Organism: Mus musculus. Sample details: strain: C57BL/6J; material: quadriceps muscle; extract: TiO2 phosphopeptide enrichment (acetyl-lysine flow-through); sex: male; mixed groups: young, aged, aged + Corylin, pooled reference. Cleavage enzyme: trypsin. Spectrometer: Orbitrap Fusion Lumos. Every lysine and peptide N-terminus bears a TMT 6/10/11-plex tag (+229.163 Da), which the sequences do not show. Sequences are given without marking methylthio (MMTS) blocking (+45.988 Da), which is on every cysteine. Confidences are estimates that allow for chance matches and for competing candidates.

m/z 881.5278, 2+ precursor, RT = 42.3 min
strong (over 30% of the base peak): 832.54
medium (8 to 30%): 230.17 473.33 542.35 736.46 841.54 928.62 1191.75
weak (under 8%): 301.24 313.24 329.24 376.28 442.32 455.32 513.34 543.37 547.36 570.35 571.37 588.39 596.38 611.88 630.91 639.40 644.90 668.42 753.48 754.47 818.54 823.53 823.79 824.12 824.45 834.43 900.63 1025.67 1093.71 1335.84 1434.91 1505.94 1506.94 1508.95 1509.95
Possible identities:
1) VLEKPPS(ph)PK (near certain)
Molecular formula: C70[13C]12H140N14[15N]3O22P; Calculated mass: 1761.0410 Da; Error: +0.0 ppm; Backbone bonds with an ion: 7 of 8; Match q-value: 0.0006; Protein: Junctophilin-1 (Jph1, Q9ET80); Position in protein: 442-450; Measured neutral mass: 1761.041 Da
Explained peaks: 832.54 is prec-H3PO4²⁺, 928.62 is b4, 473.33 is y2, 230.17 is tag ion, 542.35 is y3-H3PO4, 736.46 is y5-H3PO4, 1191.75 is b7-H3PO4, 900.63 is a4, 571.37 is b3, 329.24 is b1, 596.38 is b7-H3PO4²⁺, 442.32 is b2, 668.42 is y8-H3PO4²⁺, 301.24 is a1, 376.28 is y1, 639.40 is y4-H3PO4, 547.36 is y6-H3PO4²⁺, 1335.84 is y8-H3PO4, 834.43 is y5, 1093.71 is y6-H3PO4, 1025.67 is b5, 513.34 is b5²⁺, 644.90 is b8-H3PO4²⁺, 611.88 is y7-H3PO4²⁺, 543.37 is a3, 455.32 is y2-H2O